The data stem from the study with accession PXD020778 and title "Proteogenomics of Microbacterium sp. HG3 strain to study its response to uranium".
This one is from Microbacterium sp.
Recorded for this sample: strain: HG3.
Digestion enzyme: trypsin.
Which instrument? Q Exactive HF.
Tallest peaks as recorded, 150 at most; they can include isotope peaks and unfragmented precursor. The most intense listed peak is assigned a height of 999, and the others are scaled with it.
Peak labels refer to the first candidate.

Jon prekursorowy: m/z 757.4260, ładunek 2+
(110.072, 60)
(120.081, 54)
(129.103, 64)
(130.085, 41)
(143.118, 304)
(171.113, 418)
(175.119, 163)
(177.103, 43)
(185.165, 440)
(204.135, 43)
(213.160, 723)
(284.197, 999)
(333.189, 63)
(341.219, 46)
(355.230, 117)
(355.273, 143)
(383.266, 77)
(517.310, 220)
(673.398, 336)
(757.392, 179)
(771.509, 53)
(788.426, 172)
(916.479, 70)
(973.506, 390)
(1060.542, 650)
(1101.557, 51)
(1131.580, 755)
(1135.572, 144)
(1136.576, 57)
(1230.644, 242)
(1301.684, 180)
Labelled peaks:
175.119	y1 +R
333.189	y3 +AS
517.310	y5 +AL
673.398	y7 +GV
788.426	y8 +D
916.479	y9 +Q
973.506	y10 +G
1060.542	y11 +S
1131.580	y12 +A
1230.644	y13 +V
1301.684	y14 +A
213.160	b2 +VL
284.197	b3 +A
383.266	b4 +V
185.165	a2
355.273	a4
143.118	internal-AV-CO
171.113	internal-AV
341.219	internal-GVAL
Peptide: VLAVASGQDGVALASR 90%
Mods: none | Mass error: +7.6 ppm | Explained intensity: 88% | Bond coverage: 11 of 15 | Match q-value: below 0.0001 | Order not fixed by the main ion series: V1-L2, G10-V11, A12-L13, A14-S15